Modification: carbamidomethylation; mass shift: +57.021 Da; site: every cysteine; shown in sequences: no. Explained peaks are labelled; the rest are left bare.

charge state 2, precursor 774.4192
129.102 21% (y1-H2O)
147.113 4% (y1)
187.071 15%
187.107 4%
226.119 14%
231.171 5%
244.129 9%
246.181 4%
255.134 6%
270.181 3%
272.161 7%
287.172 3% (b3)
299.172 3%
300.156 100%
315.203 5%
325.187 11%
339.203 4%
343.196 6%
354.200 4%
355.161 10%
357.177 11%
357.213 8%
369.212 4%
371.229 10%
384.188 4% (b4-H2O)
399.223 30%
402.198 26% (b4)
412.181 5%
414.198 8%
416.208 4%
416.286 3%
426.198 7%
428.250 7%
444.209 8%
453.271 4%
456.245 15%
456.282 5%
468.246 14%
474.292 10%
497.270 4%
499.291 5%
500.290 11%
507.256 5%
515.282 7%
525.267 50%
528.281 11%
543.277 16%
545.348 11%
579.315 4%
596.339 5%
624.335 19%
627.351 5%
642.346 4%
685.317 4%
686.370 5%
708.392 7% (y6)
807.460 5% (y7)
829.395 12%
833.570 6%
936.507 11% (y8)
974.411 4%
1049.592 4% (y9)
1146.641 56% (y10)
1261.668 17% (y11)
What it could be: {"TGKDPIEVFETALK": "firm, 99%"}
Modified residues: none; Chemical formula: C70H114N16O23; Backbone bonds with an ion: 7 of 13; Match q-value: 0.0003; Neutral mass: 1546.824 Da

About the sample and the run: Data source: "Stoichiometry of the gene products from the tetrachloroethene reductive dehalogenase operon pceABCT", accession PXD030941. Peptides were produced with trypsin as the protease. Instrument used: Orbitrap Exploris 480.